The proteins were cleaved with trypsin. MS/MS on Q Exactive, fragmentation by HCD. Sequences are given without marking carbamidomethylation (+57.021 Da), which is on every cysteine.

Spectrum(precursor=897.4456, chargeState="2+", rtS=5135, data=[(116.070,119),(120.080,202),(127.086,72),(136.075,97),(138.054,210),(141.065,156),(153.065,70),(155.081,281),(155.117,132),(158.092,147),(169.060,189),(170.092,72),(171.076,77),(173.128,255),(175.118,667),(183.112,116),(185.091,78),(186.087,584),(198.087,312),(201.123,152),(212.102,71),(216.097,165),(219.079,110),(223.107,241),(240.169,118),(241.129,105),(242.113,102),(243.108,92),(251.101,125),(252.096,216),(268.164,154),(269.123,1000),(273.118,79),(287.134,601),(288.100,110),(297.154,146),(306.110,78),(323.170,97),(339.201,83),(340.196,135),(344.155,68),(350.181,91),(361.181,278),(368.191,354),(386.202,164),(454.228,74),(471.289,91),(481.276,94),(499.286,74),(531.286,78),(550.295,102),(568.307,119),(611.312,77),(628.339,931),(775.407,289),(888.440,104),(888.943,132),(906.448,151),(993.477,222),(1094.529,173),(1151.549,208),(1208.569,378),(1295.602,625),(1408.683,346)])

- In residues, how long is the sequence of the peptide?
  18 residues.

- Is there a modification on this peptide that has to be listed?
  None.

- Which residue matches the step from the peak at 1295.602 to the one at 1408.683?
  It works out to 113.081, which fits leucine or isoleucine (L/I) (residue mass 113.084).

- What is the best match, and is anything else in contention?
  - ANTVLSGGTSMFPGIADR (prob. 99%)

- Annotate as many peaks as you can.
  immonium F (120.08), int. PG-CO (127.09), int. PG (155.08), a2 (158.09), b2-NH3 (169.06), int. TV-CO (173.13), y1 (175.12), int. TV-H2O (183.11), b2 (186.09), int. NT-H2O (198.09), int. TV (201.12), int. NT (216.10), int. SM (219.08), int. PGI (268.16), b3-H2O (269.12), y2-NH3 (273.12), b3 (287.13), int. PGIA (339.20), y3-NH3 (344.16), y3 (361.18), b4-H2O (368.19), b4 (386.20), int. PGIAD (454.23), a5 (471.29), b5-H2O (481.28), b5 (499.29), y5 (531.29), b6-H2O (568.31), y6-NH3 (611.31), y6 (628.34), y7 (775.41), b10 (888.44), y8 (906.45), y9 (993.48), y10 (1094.53), y11 (1151.55), y12 (1208.57), y13 (1295.60), y14 (1408.68)